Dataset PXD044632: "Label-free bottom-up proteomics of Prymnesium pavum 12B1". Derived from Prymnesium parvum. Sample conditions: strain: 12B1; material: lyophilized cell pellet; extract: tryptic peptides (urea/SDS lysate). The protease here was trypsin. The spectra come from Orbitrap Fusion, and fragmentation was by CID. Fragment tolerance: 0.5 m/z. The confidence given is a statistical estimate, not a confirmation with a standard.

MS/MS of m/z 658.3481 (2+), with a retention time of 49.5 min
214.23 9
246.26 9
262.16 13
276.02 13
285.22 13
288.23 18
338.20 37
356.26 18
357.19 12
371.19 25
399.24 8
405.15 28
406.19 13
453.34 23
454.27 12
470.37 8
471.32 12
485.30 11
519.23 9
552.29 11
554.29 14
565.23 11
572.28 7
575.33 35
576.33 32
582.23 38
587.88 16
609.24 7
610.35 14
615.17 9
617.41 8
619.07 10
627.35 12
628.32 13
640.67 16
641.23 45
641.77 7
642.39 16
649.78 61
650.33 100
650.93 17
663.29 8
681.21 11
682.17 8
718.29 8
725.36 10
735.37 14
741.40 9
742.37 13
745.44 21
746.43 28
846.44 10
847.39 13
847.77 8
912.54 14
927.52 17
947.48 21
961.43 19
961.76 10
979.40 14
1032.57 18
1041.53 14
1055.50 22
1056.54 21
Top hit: AAAAANTGLGLETR
Confidence: 99%
Modifications: none; Molecular formula: C54H94N18O20; Calculated monoisotopic mass: 1314.6892 Da; Precursor error: -5.7 ppm; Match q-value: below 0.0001; Source protein: Rubisco LSMT substrate-binding domain-containing protein (AB1Y20_015002, A0AB34K199); Residues: 62-75; Order taken from the database: G10-L11, T13-R14
Identified fragments: b3 = 214.23 | y2 = 276.02 | b4 = 285.22 | b5-H2O = 338.20 | b5 = 356.26 | y3 = 405.15 | b6-NH3 = 453.34 | b6 = 470.37 | b7-NH3 = 554.29 | y5 = 575.33 | b8-H2O = 610.35 | b8 = 628.32 | parent-H2O^2+ = 649.78 | parent-NH3^2+ = 650.33 | b9 = 741.40 | y7 = 745.44 | y8 = 846.44